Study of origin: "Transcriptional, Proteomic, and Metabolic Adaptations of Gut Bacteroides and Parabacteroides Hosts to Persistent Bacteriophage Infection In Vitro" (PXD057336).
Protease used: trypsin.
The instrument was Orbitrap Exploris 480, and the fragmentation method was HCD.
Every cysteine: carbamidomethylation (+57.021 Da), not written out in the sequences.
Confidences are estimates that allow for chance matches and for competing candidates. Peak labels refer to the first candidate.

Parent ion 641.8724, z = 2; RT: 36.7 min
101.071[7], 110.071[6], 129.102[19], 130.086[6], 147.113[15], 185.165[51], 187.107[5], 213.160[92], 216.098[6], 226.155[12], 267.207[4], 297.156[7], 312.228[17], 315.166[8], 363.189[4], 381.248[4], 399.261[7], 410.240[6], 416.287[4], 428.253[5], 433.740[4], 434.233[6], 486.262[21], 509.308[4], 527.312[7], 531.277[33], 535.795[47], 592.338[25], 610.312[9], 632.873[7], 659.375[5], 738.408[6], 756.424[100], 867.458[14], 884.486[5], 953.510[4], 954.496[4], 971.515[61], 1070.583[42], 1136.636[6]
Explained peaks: 147.113 (y1+); 363.189 (y3+); 531.277 (y5+); 659.375 (y6+); 756.424 (y7+); 884.486 (y8+); 971.515 (y9+); 486.262 (y9++); 1070.583 (y10+); 535.795 (y10++); 592.338 (y11++); 213.160 (b2+); 312.228 (b3+); 399.261 (b4+); 1136.636 (b11+); 129.102 (y1-H2O+); 130.086 (y1-NH3+); 738.408 (y7-H2O+); 867.458 (y8-NH3+); 433.740 (y8-H2O++); 953.510 (y9-H2O+); 954.496 (y9-NH3+); 381.248 (b4-H2O+); 509.308 (b5-H2O+); 185.165 (a2+); 632.873 (p-H2O++); 187.107 (VS internal); 216.098 (SQ internal); 226.155 (PK internal); 297.156 (VSQ-H2O internal); 315.166 (VSQ internal); 428.253 (LVSQ internal); 101.071 (imm. Q)
Peptide matches:
- VLVSQPKPASEK (confidence 0.99)
Molecular formula: C57H99N15O18
Calculated mass: 1281.7293 Da
Mass error: +0.8 ppm
Explained intensity: 94%
Backbone bonds with an ion: 9 of 11
Precursor neutral mass: 1281.730 Da
Order not fixed by the main ion series: P8-A9, S10-E11